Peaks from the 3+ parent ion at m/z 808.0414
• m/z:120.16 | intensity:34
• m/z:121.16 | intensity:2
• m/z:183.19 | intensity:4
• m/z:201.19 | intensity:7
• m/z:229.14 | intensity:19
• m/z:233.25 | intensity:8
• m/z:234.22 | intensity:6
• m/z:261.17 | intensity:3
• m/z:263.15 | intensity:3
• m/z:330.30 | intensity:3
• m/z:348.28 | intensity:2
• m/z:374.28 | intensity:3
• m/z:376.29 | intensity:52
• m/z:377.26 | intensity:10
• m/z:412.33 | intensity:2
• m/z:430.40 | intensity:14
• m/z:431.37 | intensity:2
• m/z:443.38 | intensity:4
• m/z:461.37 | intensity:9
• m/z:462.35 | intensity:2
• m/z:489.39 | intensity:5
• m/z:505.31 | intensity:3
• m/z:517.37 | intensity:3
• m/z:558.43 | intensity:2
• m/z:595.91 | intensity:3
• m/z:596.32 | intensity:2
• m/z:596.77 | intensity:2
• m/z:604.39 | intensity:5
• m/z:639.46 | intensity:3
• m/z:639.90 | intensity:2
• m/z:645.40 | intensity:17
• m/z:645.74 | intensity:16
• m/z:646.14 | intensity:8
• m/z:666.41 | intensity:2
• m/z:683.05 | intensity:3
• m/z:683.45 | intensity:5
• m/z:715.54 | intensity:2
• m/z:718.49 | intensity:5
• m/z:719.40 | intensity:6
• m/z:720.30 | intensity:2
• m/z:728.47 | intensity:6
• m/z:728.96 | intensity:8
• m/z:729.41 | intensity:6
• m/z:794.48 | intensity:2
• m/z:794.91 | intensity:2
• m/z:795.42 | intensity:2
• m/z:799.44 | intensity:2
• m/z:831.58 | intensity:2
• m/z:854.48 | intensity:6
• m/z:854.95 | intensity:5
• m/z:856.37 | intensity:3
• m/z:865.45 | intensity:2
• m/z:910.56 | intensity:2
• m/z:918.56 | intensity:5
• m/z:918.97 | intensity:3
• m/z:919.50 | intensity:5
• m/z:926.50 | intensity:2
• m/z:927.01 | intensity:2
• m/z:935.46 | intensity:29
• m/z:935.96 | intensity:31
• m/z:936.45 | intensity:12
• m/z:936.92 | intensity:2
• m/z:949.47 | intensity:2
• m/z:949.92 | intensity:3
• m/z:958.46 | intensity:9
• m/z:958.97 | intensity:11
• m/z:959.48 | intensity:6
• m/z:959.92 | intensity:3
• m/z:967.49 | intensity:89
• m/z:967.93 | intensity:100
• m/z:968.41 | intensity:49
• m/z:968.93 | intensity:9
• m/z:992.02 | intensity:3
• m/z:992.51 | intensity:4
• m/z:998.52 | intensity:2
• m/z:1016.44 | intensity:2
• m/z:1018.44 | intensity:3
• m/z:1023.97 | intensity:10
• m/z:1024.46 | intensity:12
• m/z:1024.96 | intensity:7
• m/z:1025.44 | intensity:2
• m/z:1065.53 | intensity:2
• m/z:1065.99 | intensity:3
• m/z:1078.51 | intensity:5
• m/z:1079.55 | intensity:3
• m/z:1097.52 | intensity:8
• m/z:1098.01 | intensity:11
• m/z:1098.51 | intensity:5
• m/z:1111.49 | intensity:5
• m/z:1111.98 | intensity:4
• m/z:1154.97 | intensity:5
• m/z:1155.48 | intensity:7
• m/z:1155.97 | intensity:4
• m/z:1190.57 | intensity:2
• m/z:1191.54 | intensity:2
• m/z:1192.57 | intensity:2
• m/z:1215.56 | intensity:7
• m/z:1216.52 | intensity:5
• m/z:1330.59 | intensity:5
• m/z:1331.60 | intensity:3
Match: LDFLPEM[Oxidation]MVDHC[Carbamidomethyl]SLNSSPVSK (confidence 0.55); or LDFLPEMM[Oxidation]VDHC[Carbamidomethyl]SLNSSPVSK (confidence 0.40)
Neutral mass: 2421.102 Da
Explained peaks under the best match:
120.16	Imm-F
201.19	a2
229.14	b2
348.28	a3
376.29	b3
377.26	b3 isotope
430.40	y4
431.37	y4 isotope
461.37	a4
489.39	b4
517.37	y5
645.40	y17(3+)
718.49	y7
831.58	y8
854.48	y15(2+)
918.56	y9
918.97	y16(2+)
958.46	y17-18(2+)
967.49	y17(2+)
1024.46	y18(2+)
1078.51	y10
1079.55	y10 isotope
1215.56	y11
1216.52	y11 isotope
1330.59	y12
1331.60	y12 isotope

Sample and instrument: Sampled organism(s): Homo sapiens. The proteins were cleaved with trypsin. The mass spectrometer used was Orbitrap Fusion Lumos, with HCD as the fragmentation method. MS2 resolution: low (0.5 m/z tolerance).